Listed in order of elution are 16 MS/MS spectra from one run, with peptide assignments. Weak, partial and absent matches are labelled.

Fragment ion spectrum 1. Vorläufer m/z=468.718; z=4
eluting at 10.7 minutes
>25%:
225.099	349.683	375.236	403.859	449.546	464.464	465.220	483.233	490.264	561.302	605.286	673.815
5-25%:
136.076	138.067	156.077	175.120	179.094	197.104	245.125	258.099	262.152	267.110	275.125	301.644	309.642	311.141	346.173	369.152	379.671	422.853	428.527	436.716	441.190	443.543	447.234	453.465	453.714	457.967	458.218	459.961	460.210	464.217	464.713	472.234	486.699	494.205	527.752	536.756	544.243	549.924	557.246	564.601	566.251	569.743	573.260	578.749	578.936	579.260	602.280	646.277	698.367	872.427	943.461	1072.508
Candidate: HSGSR(cit)HHEASSHADISR - good, 90%
Peaks accounted for: 175.120 is y_1, 197.104 is a_2, 225.099 is b_2, 245.125 is y_2-NH3, 262.152 is y_2, 267.110 is HE internal, 275.125 is HH internal, 349.683 is y_6(2+), 369.152 is b_4, 375.236 is y_3, 403.859 is y_11(3+), 436.716 is y_8(2+), 449.546 is y_12(3+), 464.217 is parent-H2O(4+), 464.464 is parent-NH3(4+), 464.713 is parent-NH3(4+) isotope, 472.234 is y_9(2+), 490.264 is y_4, 527.752 is y_10-H2O(2+), 536.756 is y_10(2+), 544.243 is b_10(2+), 549.924 is y_15(3+), 561.302 is y_5, 578.749 is b_11-H2O(2+), 578.936 is y_16(3+), 605.286 is y_11(2+), 646.277 is b_6-NH3, 673.815 is y_12(2+), 698.367 is y_6, 872.427 is y_8, 943.461 is y_9, 1072.508 is y_10

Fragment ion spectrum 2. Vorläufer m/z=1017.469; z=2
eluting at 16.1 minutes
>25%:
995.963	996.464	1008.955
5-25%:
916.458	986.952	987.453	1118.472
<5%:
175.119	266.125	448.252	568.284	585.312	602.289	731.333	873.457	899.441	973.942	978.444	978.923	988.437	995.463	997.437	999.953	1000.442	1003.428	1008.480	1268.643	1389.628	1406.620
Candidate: TTRNEEQSGDSSR(cit)HSVSR - speculative, 35%
Peaks accounted for: 175.119 is y_1, 448.252 is y_4, 568.284 is y_5-NH3, 585.312 is y_5, 602.289 is b_5, 731.333 is b_6, 899.441 is y_8-NH3, 916.458 is y_8, 1008.955 is parent-NH3(2+), 1118.472 is b_10

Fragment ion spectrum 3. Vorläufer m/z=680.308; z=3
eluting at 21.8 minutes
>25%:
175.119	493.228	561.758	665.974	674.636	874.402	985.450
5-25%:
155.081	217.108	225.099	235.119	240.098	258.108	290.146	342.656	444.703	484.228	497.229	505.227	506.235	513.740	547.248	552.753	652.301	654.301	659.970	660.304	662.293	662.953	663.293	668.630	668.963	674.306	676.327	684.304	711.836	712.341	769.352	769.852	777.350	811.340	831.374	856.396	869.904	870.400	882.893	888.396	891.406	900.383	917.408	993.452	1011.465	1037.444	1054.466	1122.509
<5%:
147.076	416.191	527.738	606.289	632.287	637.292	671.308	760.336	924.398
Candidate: EQSRDGSR(cit)HPGFHQEDR - good, 85%
Peaks accounted for: 155.081 is PG internal, 175.119 is y_1, 235.119 is HP internal, 240.098 is b_2-H2O, 258.108 is b_2, 290.146 is y_2, 342.656 is y_5(2+), 416.191 is y_6(2+), 444.703 is y_7(2+), 484.228 is y_8-H2O(2+), 493.228 is y_8(2+), 527.738 is b_9(2+), 547.248 is y_4, 552.753 is y_9-H2O(2+), 561.758 is y_9(2+), 637.292 is y_16(3+), 674.306 is parent-H2O(3+), 674.636 is parent-NH3(3+), 684.304 is y_5, 831.374 is y_6, 882.893 is y_15-NH3(2+), 888.396 is y_7, 891.406 is y_15(2+), 900.383 is b_8-NH3, 917.408 is b_8, 924.398 is b_16-NH3(2+), 985.450 is y_8, 1037.444 is b_9-NH3, 1054.466 is b_9, 1122.509 is y_9

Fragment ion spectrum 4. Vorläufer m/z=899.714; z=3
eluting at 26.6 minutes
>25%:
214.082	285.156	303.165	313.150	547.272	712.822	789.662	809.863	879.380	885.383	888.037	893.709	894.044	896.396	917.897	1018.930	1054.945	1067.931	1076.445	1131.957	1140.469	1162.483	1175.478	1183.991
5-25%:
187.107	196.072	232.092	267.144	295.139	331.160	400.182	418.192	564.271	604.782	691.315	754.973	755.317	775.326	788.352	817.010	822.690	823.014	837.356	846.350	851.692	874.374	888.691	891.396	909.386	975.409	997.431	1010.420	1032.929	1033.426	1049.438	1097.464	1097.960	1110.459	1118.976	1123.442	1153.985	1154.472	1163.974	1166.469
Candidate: GSSVSQDSDSEGHSEDSER(cit)RSGSASR - tentative, 60%; GSSVSQDSDSEGHSEDSERR(cit)SGSASR - speculative, 30%
The doubt is over which residue is modified.
Peaks accounted for (first sequence): 187.107 is SV internal, 214.082 is b_3-H2O, 232.092 is b_3, 303.165 is a_4, 313.150 is b_4-H2O, 331.160 is b_4, 400.182 is b_5-H2O, 418.192 is b_5, 547.272 is y_10(2+), 564.271 is y_6, 604.782 is y_11(2+), 712.822 is y_13(2+), 809.863 is y_15(2+), 851.692 is y_24(3+), 874.374 is y_16(2+), 893.709 is parent-H2O(3+), 894.044 is parent-NH3(3+), 909.386 is y_17-NH3(2+), 917.897 is y_17(2+), 975.409 is y_18(2+), 1010.420 is y_19-NH3(2+), 1018.930 is y_19(2+), 1067.931 is y_20-NH3(2+), 1076.445 is y_20(2+), 1131.957 is y_21-NH3(2+), 1140.469 is y_21(2+), 1175.478 is y_22-NH3(2+), 1183.991 is y_22(2+)

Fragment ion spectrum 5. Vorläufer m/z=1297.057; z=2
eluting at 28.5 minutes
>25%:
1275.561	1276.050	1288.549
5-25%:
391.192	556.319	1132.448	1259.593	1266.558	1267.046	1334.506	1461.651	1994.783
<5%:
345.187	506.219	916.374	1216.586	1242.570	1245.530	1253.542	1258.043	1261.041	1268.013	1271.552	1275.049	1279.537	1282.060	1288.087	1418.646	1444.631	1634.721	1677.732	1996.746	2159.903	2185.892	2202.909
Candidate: TSRPR(cit)GSSVSQDSDSEGHSEDSER - speculative, 35%
Peaks accounted for: 345.187 is b_3, 391.192 is y_3, 506.219 is y_4, 916.374 is y_8, 1132.448 is y_10, 1242.570 is b_12-NH3, 1259.593 is b_12, 1334.506 is y_12, 1444.631 is b_14-NH3, 1461.651 is b_14, 1677.732 is b_16, 1994.783 is y_19, 2185.892 is b_21-NH3, 2202.909 is b_21

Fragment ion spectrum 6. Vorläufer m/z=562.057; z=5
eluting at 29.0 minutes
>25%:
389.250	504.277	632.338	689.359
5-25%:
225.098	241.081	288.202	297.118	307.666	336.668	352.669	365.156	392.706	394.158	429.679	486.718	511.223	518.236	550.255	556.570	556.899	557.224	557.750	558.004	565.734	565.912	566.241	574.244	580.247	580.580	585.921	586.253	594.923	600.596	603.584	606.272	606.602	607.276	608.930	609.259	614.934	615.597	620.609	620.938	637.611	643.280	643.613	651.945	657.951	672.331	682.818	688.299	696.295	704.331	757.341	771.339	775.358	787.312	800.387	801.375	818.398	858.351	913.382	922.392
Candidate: QGSHHEQ(deam)ARDSSRHSASQEGQDTIR selected as M+1 - speculative, 30%; Q(deam)GSHHEQARDSSRHSASQEGQDTIR selected as M+1 - speculative, 30%; QGSHHEQARDSSRHSASQ(deam)EGQDTIR selected as M+1 - speculative, 20%; QGSHHEQARDSSRHSASQEGQDTIR selected as M+2 - speculative, 10%
A deamidated peptide is hard to tell from a heavier isotope of the unmodified one.
Peaks accounted for (first sequence): 225.098 is SH internal, 288.202 is y_2, 307.666 is y_5-H2O(2+), 336.668 is y_6-NH3(2+), 389.250 is y_3, 394.158 is b_7-H2O(2+), 429.679 is b_8-H2O(2+), 504.277 is y_4, 565.734 is b_10-NH3(2+), 566.241 is b_10-NH3(2+) isotope, 574.244 is b_10(2+), 620.609 is b_17(3+), 620.938 is b_17(3+) isotope, 632.338 is y_5, 672.331 is y_6-NH3, 689.359 is y_6, 787.312 is b_7-H2O, 800.387 is y_7-H2O, 801.375 is y_7-NH3, 818.398 is y_7, 858.351 is b_8-H2O

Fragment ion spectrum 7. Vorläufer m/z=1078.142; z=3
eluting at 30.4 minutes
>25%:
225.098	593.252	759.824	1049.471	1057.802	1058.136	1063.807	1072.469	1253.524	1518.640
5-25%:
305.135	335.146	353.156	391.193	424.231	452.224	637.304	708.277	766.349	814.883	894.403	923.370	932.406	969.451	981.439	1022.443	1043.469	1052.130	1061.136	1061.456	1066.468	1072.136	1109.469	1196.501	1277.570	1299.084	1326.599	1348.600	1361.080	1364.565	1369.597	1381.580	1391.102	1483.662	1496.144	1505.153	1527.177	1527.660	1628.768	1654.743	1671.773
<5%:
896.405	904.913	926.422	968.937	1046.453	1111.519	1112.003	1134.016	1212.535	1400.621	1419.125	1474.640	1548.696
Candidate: HSQVGQEQSSGSRTSRHQGSSVSQDSDSER selected as M+2 - good, 85%
Peaks accounted for: 225.098 is b_2, 335.146 is b_3-H2O, 353.156 is b_3, 391.193 is y_3, 424.231 is a_4, 452.224 is b_4, 593.252 is y_5, 637.304 is b_6, 708.277 is y_6, 759.824 is y_14(2+), 766.349 is b_7, 894.403 is b_8, 923.370 is y_8, 981.439 is b_9, 1022.443 is y_9, 1109.469 is y_10, 1196.501 is y_11, 1253.524 is y_12, 1364.565 is y_13-NH3, 1381.580 is y_13, 1518.640 is y_14

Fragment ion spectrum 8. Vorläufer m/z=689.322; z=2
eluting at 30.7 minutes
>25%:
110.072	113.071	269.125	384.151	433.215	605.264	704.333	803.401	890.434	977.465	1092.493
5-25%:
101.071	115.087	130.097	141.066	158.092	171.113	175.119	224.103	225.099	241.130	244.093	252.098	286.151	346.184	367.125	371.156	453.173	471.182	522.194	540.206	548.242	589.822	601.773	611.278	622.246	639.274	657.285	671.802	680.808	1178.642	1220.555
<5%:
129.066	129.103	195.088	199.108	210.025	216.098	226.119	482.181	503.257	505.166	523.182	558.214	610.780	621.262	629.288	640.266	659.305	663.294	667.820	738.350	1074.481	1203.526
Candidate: R(cit)QDSSVVGDSGNR - good, 90%
Peaks accounted for: 101.071 is immonium Q, 130.097 is a_1, 158.092 is y_1-NH3, 175.119 is y_1, 216.098 is QD-CO internal, 244.093 is QD internal, 269.125 is b_2-NH3, 286.151 is b_2, 346.184 is y_3, 384.151 is b_3-NH3, 433.215 is y_4, 471.182 is b_4-NH3, 548.242 is y_5, 558.214 is b_5-NH3, 601.773 is y_12-H2O(2+), 605.264 is y_6, 610.780 is y_12(2+), 611.278 is y_12(2+) isotope, 657.285 is b_6-NH3, 680.808 is parent-NH3(2+), 704.333 is y_7, 803.401 is y_8, 890.434 is y_9, 977.465 is y_10, 1074.481 is y_11-H2O, 1092.493 is y_11, 1203.526 is b_12, 1220.555 is y_12

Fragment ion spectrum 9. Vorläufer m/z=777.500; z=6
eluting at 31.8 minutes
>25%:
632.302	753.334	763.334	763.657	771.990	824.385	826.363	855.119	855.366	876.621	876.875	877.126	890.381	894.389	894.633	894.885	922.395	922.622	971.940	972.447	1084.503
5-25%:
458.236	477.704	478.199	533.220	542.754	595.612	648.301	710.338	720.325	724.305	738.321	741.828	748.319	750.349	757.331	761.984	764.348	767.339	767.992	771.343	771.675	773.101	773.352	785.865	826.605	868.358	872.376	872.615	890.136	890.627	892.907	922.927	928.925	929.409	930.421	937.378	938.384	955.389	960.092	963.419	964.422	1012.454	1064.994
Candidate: not identified

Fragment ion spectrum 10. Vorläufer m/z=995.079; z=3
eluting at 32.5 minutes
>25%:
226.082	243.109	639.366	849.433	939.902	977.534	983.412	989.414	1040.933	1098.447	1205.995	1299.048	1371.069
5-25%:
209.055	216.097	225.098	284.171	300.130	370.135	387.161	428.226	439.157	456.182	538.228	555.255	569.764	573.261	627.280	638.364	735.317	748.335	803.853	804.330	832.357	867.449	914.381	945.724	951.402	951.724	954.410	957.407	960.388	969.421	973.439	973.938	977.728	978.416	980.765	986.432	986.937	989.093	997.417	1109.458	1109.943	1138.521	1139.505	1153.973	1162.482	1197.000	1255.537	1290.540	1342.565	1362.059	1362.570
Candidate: NQGSSVSQDSDSQGHSEDSERW(ox)SGSASR - fair, 65%
Peaks accounted for: 216.097 is SQ internal, 225.098 is b_2-H2O, 226.082 is b_2-NH3, 243.109 is b_2, 300.130 is b_3, 370.135 is b_4-NH3, 387.161 is b_4, 456.182 is b_5-H2O, 555.255 is b_6-H2O, 569.764 is y_10(2+), 573.261 is b_6, 627.280 is y_11(2+), 735.317 is y_13(2+), 748.335 is y_7-H2O, 803.853 is y_14(2+), 832.357 is y_15(2+), 914.381 is y_26(3+), 939.902 is y_17(2+), 989.093 is parent-H2O(3+), 989.414 is parent-NH3(3+), 997.417 is y_18(2+), 1040.933 is y_19(2+), 1098.447 is y_20(2+), 1109.458 is b_21(2+), 1138.521 is y_10, 1153.973 is y_21-NH3(2+), 1162.482 is y_21(2+), 1197.000 is y_22-H2O(2+), 1205.995 is y_22(2+), 1255.537 is y_23(2+), 1290.540 is y_24-NH3(2+), 1299.048 is y_24(2+), 1342.565 is y_25(2+), 1362.059 is y_26-H2O(2+), 1362.570 is y_26-NH3(2+), 1371.069 is y_26(2+)

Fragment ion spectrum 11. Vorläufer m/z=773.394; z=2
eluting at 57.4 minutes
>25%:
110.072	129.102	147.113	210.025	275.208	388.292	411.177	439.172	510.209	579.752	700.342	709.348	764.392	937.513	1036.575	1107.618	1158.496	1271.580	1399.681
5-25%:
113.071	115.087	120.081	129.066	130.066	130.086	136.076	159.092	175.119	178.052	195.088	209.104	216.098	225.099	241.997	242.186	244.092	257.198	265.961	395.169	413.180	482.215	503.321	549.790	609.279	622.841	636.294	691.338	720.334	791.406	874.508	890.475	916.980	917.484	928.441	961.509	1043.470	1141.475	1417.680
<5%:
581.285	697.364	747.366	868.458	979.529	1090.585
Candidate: GN(-nh3)FHAVYRDDLKK - fair, 70%
Peaks accounted for: 110.072 is immonium H, 120.081 is immonium F, 129.102 is y_1-H2O, 130.086 is y_1-NH3, 136.076 is immonium Y, 147.113 is y_1, 209.104 is HA internal, 242.186 is LK internal, 257.198 is y_2-H2O, 275.208 is y_2, 388.292 is y_3, 411.177 is a_4, 439.172 is b_4, 482.215 is a_5, 503.321 is y_4, 510.209 is b_5, 579.752 is b_10(2+), 581.285 is a_6, 609.279 is b_6, 622.841 is y_10(2+), 636.294 is b_11(2+), 691.338 is b_12-H2O(2+), 700.342 is b_12(2+), 764.392 is parent-H2O(2+), 928.441 is b_8, 937.513 is y_7, 1036.575 is y_8, 1043.470 is b_9, 1090.585 is y_9-NH3, 1107.618 is y_9, 1141.475 is b_10-NH3, 1158.496 is b_10, 1271.580 is b_11, 1399.681 is b_12

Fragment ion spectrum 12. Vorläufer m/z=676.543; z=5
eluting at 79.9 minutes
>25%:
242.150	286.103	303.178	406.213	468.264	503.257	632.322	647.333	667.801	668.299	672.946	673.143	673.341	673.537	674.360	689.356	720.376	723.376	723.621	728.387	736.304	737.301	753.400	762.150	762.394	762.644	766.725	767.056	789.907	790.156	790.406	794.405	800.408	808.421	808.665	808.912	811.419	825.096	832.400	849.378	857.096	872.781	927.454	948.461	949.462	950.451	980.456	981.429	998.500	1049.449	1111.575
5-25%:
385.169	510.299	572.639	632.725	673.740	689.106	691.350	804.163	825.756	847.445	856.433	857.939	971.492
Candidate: FGQGVHHAASQVGKEEDRVVQGLHHGVSQAGR selected as M+1 - speculative, 35%; FGQ(deam)GVHHAASQVGKEEDRVVQGLHHGVSQAGR - speculative, 15%; FGQGVHHAASQ(deam)VGKEEDRVVQGLHHGVSQAGR - speculative, 15%; FGQGVHHAASQVGKEEDRVVQ(deam)GLHHGVSQAGR - speculative, 15%
A deamidated peptide is hard to tell from a heavier isotope of the unmodified one.
Peaks accounted for (first sequence): 303.178 is y_3, 406.213 is y_8(2+), 572.639 is y_16(3+), 672.946 is parent-NH3(5+), 673.143 is parent-NH3(5+) isotope, 673.341 is parent-NH3(5+) 2nd isotope, 673.537 is parent-NH3(5+) 3rd isotope, 674.360 is y_7, 720.376 is y_20(3+), 753.400 is y_21(3+), 811.419 is y_8, 825.096 is y_23(3+), 856.433 is b_24(3+)

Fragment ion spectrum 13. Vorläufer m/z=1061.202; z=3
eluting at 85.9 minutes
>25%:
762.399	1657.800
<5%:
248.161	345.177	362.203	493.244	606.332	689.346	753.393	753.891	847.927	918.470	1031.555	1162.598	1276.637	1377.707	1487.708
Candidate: no reliable match

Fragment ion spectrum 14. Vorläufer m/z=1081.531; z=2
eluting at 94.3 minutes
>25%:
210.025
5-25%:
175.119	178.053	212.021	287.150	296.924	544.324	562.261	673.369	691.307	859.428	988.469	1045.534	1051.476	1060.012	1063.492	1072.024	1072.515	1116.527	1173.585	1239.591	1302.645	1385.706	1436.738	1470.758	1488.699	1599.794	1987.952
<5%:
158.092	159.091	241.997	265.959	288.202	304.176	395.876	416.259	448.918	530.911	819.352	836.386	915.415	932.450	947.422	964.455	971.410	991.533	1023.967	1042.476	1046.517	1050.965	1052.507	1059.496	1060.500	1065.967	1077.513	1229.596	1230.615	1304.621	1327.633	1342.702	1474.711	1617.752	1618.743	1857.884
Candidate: FREEEQLLQEGEEQQLR selected as M+1 - firm, 99%
Peaks accounted for: 158.092 is y_1-NH3, 175.119 is y_1, 287.150 is b_2-NH3, 288.202 is y_2, 304.176 is b_2, 416.259 is y_3, 544.324 is y_4, 562.261 is b_4, 673.369 is y_5, 691.307 is b_5, 819.352 is b_6, 859.428 is y_7, 915.415 is b_7-NH3, 932.450 is b_7, 988.469 is y_8, 1045.534 is b_8, 1072.024 is parent-H2O(2+), 1072.515 is parent-NH3(2+), 1116.527 is y_9, 1173.585 is b_9, 1229.596 is y_10, 1302.645 is b_10, 1342.702 is y_11, 1470.758 is y_12, 1488.699 is b_12, 1599.794 is y_13, 1617.752 is b_13, 1618.743 is b_13 isotope, 1857.884 is y_15

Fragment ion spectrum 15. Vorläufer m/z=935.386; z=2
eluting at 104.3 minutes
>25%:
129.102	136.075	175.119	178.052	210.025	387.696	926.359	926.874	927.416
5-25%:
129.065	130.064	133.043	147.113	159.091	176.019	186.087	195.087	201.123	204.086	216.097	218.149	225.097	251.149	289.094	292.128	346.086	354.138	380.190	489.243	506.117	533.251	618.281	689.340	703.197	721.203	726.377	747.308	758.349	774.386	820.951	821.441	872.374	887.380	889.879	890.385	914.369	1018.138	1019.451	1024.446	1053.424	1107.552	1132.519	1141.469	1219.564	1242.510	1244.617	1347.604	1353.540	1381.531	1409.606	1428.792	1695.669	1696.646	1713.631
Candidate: C(pyrocam)AMC(cam)QSIFDREANER - fair, 70%
Peaks accounted for: 133.043 is immonium C(cam), 175.119 is y_1, 346.086 is b_3, 489.243 is y_4, 506.117 is b_4, 618.281 is y_5, 703.197 is b_6-H2O, 721.203 is b_6, 774.386 is y_6, 872.374 is y_7-NH3, 926.874 is parent-NH3(2+), 1019.451 is y_8-NH3, 1132.519 is y_9-NH3, 1219.564 is y_10-NH3, 1347.604 is y_11-NH3, 1353.540 is a_11, 1381.531 is b_11, 1695.669 is b_14

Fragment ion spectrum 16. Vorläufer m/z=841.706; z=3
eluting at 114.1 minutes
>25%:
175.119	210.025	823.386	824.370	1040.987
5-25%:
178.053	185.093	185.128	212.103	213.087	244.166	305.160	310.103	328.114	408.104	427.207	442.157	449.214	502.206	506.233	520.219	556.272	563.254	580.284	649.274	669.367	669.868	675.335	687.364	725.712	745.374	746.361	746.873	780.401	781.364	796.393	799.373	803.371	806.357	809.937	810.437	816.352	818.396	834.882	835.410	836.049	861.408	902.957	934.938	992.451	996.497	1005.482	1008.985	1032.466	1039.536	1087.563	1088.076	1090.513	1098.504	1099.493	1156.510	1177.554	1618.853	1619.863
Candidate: NPDDPDTVDVIM(ox)HMLDRDHDR selected as M+1 - tentative, 45%; NPDDPDTVDVIMHM(ox)LDRDHDR selected as M+1 - speculative, 35%; NPDDPDTVDVIMH(ox)MLDRDHDR selected as M+1 - speculative, 5%
The doubt is over which residue is modified.
Peaks accounted for (first sequence): 175.119 is y_1, 212.103 is b_2, 310.103 is b_3-NH3, 427.207 is y_3, 442.157 is b_4, 834.882 is y_13(2+), 934.938 is y_15(2+), 992.451 is y_16(2+), 1008.985 is y_17-CH4SO(2+), 1032.466 is y_17-NH3(2+), 1040.987 is y_17(2+), 1098.504 is y_18(2+)

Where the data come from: The specimen is from Homo sapiens. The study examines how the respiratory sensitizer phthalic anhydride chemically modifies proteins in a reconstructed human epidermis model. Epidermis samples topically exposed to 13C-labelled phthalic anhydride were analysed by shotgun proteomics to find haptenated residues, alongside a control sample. Experimental condition: material: reconstructed human epidermis. Digested with trypsin. Instrument = Q Exactive HF.